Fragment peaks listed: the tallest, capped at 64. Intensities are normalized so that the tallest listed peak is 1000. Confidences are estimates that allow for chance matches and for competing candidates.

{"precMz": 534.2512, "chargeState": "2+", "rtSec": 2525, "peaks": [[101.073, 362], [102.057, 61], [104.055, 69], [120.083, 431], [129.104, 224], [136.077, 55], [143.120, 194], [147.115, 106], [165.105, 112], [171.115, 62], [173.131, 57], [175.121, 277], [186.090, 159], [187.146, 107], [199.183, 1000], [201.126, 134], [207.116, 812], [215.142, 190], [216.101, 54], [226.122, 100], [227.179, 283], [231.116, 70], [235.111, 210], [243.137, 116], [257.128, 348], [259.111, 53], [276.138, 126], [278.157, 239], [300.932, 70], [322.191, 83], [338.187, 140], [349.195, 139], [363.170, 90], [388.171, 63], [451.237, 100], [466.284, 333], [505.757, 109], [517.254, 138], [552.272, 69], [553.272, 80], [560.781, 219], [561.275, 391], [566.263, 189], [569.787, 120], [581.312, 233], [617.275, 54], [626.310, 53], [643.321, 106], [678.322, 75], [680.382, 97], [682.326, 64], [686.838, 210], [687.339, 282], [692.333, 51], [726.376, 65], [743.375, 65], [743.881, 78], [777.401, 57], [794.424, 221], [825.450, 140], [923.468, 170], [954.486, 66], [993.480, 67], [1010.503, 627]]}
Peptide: (-17.03)-QFDKDFER - probable
Molecular formula: C48H66N12O16 | Error: +14.9 ppm | Matched intensity: 10% | Backbone bonds with an ion: 4 of 7 | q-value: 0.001 | Protein's organism: Leuconostoc gasicomitatum | Observed mass: 1066.488 Da | Residues whose order the peaks leave open: Q1-F2, D3-K4, F6-E7
Labelled peaks: 120.083 = immonium F, 175.121 = y1+, 231.116 = a2+, 259.111 = b2+, 451.237 = y3+, 566.263 = y4+

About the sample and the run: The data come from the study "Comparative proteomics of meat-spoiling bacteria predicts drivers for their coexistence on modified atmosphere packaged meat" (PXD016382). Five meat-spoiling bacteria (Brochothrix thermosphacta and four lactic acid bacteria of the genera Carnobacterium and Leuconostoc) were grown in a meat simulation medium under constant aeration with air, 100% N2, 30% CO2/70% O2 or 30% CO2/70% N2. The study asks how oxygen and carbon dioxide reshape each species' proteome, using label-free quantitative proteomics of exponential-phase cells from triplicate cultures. Sample conditions: material: bacterial cells; medium: meat simulation medium; time: exponential growth phase. Digestion protease: trypsin. Recorded with HCD fragmentation (instrument: Q Exactive HF-X).